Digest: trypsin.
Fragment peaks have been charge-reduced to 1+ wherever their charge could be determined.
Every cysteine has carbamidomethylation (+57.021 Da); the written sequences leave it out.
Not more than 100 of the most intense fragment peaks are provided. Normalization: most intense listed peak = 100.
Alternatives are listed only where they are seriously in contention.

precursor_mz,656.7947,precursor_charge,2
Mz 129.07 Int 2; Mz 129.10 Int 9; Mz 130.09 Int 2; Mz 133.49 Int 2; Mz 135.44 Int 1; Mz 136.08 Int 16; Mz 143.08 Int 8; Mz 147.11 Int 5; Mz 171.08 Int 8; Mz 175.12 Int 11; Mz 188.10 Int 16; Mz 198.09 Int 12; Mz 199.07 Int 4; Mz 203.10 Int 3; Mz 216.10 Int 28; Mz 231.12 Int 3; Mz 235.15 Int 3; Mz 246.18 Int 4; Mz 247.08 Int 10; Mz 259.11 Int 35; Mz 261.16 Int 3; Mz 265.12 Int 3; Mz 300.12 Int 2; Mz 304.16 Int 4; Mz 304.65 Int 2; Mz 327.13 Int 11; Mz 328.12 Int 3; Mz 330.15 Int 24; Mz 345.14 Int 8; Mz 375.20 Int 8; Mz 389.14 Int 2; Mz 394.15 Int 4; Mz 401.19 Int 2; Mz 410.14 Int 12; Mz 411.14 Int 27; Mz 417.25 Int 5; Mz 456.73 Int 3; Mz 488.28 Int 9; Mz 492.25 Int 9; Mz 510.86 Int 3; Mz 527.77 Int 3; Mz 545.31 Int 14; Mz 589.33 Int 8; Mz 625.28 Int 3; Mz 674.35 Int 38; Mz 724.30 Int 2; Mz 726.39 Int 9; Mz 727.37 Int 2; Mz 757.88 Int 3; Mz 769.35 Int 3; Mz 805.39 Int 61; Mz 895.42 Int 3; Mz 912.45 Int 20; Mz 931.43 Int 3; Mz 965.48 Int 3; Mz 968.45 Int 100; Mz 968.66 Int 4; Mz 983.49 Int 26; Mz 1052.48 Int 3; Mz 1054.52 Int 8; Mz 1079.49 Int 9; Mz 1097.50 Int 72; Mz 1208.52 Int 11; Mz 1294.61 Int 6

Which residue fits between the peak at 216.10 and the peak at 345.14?
Between the peaks lies a gap of 129.04, matching glutamate (E), for which the residue mass is 129.04.

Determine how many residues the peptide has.
10 amino acid residues.

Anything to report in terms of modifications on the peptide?
Negative.

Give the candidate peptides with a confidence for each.
NTEYMEQIER, confident, 99%

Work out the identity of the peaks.
imm(Y) = 136.08; y1 = 175.12; a2 = 188.10; b2-18 = 198.09; b2-17 = 199.07; b2 = 216.10; y2 = 304.16; b3-18 = 327.13; b3-17 = 328.12; b3 = 345.14; y3 = 417.25; y4 = 545.31; y5 = 674.35; y6 = 805.39; y7 = 968.45; y8-18 = 1079.49; y8 = 1097.50

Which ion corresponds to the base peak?
m/z 968.45 corresponds to y7, i.e. the last 7 residues (YMEQIER), charge 1+.

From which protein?
[histone H3]-lysine(4) N-trimethyltransferase (LOC118274518, A0A9R0EX49, Spodoptera frugiperda), residues 1011 to 1020 (shared; other genes: 3).